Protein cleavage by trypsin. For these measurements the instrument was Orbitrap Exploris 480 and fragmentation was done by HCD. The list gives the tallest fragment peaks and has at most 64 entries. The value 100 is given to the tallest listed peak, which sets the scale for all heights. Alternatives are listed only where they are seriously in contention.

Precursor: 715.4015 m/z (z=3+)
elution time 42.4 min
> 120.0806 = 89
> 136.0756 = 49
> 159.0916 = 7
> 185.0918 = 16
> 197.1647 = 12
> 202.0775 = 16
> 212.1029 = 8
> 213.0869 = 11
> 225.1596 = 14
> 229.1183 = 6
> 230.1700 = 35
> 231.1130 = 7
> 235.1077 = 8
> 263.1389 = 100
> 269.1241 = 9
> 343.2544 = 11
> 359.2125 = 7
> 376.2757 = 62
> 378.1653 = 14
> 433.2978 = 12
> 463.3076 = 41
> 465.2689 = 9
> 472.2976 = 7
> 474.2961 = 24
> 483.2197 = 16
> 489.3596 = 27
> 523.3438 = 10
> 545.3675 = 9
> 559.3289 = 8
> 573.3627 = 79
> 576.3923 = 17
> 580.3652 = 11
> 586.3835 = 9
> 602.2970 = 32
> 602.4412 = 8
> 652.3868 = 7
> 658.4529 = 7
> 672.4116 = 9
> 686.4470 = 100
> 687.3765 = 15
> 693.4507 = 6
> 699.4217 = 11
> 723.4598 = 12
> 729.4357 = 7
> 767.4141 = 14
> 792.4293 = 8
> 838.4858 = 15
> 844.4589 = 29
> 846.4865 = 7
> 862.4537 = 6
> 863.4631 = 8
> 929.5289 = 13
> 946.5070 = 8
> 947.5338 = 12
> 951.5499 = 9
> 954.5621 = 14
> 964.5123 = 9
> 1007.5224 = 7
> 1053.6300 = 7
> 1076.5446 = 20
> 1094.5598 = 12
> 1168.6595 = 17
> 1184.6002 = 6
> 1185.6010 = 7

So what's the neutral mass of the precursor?
In daltons, 2143.183, from (m/z − 1.00728) × 3.

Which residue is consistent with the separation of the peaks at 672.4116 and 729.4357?
The separation is 57.0241, consistent with glycine (G) at residue mass 57.0215.

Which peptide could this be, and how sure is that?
{"(tmt)-EISLGDYSVLDFLSK(tmt)": 0.99}

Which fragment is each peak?
| m/z | ion |
|---|---|
| 376.2757 | y(1) |
| 463.3076 | y(2) |
| 576.3923 | y(3) |
| 723.4598 | y(4) |
| 838.4858 | y(5) |
| 359.2125 | b(1) |
| 472.2976 | b(2) |
| 559.3289 | b(3) |
| 672.4116 | b(4) |
| 729.4357 | b(5) |
| 844.4589 | b(6) |
| 1007.5224 | b(7) |
| 1094.5598 | b(8) |
| 1076.5446 | b(8)-18 |
| 120.0806 | F immonium |
| 136.0756 | Y immonium |
| 230.1700 | cleaved tag |

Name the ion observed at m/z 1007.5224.
The peak at m/z 1007.5224 is the ion b(7), which here means the first 7 residues (EISLGDY), charge 1+.

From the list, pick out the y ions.
y1, y2, y3, y4 and y5.

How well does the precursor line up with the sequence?
The theoretical value, m/z 715.4012, yields a relative error of +0.4 ppm.